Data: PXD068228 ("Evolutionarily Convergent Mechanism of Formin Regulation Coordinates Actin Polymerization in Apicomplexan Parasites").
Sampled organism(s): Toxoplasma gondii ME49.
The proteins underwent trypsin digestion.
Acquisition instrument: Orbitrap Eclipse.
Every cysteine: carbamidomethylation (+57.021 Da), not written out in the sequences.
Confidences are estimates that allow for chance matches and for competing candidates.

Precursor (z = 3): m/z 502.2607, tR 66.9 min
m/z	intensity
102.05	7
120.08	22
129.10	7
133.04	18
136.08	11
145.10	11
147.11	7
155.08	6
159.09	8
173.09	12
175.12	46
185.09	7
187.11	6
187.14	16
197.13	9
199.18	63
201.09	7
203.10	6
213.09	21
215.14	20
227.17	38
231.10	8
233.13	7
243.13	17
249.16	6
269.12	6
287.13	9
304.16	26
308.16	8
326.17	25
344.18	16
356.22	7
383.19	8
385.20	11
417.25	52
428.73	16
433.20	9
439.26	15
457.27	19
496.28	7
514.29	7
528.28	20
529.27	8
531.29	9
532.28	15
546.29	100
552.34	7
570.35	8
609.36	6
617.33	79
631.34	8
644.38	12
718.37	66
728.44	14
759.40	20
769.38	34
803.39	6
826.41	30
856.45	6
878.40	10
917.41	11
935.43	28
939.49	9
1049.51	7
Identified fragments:
  175.12 y1
  304.16 y2
  417.25 y3
  546.29 y4
  617.33 y5
  718.37 y6
  878.40 y7
  935.43 y8
  227.17 b2
  356.22 b3
  457.27 b4
  570.35 b5
  287.13 y2-NH3
  528.28 y4-H2O
  917.41 y8-H2O
  439.26 b4-H2O
  552.34 b5-H2O
  609.36 b6-H2O
  769.38 b7-H2O
  199.18 a2
  145.10 TA-CO internal
  155.08 TA-H2O internal
  173.09 TA internal
  187.14 TL-CO internal
  197.13 TL-H2O internal
  201.09 AE internal
  203.10 ET-CO internal
  213.09 ET-H2O internal
  215.14 TL internal
  231.10 ET internal
  243.13 LE internal
  326.17 LET-H2O internal
  344.18 LET internal
  102.05 immonium E
  133.04 immonium C(cam)
Top candidate: ILETLGCTAELER
Estimated confidence: firm, 99%
Other contenders: n/a
Modified residues: only the fixed ones; Molecular formula: C63H109N17O23S; Mass error: -0.0 ppm; Intensity explained: 74%; Bonds covered: 11 of 12; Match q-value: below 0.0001; Source protein: Ribosomal protein RPL4 (RPL4, S8ESF3); Species: Toxoplasma gondii; Measured neutral mass: 1503.760 Da